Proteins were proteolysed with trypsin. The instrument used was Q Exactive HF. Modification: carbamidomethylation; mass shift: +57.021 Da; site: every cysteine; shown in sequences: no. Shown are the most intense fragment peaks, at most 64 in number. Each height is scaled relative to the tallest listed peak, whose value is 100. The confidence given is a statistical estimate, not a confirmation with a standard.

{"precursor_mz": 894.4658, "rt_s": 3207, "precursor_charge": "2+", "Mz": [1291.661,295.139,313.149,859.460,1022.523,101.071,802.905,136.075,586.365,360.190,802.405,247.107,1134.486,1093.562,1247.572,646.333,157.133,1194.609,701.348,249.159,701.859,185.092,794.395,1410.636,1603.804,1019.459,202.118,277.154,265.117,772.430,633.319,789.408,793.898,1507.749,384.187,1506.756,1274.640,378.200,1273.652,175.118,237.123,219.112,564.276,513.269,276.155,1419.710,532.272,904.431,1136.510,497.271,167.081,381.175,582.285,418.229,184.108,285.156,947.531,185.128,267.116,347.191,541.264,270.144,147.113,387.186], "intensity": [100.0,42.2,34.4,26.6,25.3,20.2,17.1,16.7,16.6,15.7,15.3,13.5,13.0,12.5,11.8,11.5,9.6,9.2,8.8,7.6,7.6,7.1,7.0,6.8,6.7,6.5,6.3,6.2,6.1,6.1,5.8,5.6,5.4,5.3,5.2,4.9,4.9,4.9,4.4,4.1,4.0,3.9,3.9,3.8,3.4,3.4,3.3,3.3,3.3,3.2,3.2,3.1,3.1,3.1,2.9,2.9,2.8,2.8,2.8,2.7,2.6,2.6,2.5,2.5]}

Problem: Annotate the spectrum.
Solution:
1291.661  y12
295.139  internal-PSQ-H2O
313.149  internal-PSQ
859.460  y8
1022.523  y9
101.071  imm. Q
802.905  y15 2+ isotope
136.075  imm. Y
586.365  y5
802.405  y15 2+
1093.562  y10
646.333  y12 2+
157.133  a2
1194.609  y11
185.092  internal-PS
794.395  y15-NH3 2+ isotope
1603.804  y15
772.430  y7
793.898  y15-NH3 2+
1507.749  y14 isotope
1506.756  y14
1274.640  y12-NH3
1273.652  y12-H2O
175.118  y1
1419.710  y13
497.271  b5
167.081  internal-PS-H2O
582.285  internal-PSQPTA
185.128  b2
270.144  internal-PTA

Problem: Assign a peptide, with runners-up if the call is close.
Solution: AIPSQPTAYSADALNIR
ID confidence: secure
Likely co-fragmented peptide: YTLYLDDDGVTNAAEK (2+, m/z 894.42): y1 147.113, b2 265.117, y2 276.155, y3 347.191, b3 378.200, y4 418.229, y5 532.272, b4 541.264, y6 633.319, y8 789.408, y9 904.431, y10 1019.459, y11 1134.486, y12 1247.572, y13 1410.636